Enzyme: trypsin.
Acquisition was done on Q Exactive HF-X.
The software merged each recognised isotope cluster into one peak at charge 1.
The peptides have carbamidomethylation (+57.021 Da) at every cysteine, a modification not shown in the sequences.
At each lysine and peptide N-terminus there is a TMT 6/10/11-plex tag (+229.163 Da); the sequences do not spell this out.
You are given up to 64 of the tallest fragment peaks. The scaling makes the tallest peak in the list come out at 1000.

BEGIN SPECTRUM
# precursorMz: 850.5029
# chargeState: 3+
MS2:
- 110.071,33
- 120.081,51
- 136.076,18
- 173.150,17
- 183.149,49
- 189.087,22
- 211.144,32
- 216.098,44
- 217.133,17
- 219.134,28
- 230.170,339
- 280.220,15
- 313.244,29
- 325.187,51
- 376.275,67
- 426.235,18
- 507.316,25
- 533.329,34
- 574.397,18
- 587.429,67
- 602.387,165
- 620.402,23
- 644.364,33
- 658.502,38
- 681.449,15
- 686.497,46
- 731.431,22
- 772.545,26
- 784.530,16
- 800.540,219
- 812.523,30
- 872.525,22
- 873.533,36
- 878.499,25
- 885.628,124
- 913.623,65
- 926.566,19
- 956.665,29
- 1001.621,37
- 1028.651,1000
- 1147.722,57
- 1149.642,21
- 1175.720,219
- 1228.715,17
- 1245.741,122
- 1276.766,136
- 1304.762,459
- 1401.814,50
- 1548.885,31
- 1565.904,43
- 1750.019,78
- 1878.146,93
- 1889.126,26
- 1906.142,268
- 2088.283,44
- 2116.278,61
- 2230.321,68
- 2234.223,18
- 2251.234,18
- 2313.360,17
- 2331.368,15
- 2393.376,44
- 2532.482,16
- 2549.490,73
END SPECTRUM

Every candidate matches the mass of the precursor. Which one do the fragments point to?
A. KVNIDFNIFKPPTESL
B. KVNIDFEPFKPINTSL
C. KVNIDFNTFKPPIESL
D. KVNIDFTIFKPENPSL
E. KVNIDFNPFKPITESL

Select B (KVNIDFEPFKPINTSL). Matching the b and y ions to the spectrum gives 8 for A, 17 for B, 8 for C, 9 for D and 8 for E.

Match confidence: 99%
Annotation:
  120.081 immonium F
  183.149 int PI-CO
  189.087 int TS
  211.144 int PI
  216.098 int NT
  219.134 y2
  230.170 intact tag
  325.187 int PIN
  426.235 int PINT
  587.429 b1
  602.387 int PFK
  644.364 y6
  658.502 a2
  686.497 b2
  731.431 int EPFK
  772.545 a3
  800.540 b3
  812.523 int PFKPI
  885.628 a4
  913.623 b4
  926.566 int PFKPIN
  1001.621 y7
  1028.651 b5
  1147.722 a6
  1175.720 b6
  1228.715 y9-NH3
  1245.741 y9
  1276.766 a7
  1304.762 b7
  1401.814 b8
  1548.885 b9
  1878.146 a10
  1889.126 b10-NH3
  1906.142 b10
  2088.283 a12
  2116.278 b12
  2230.321 b13
  2313.360 b14-H2O
  2331.368 b14
  2549.490 prec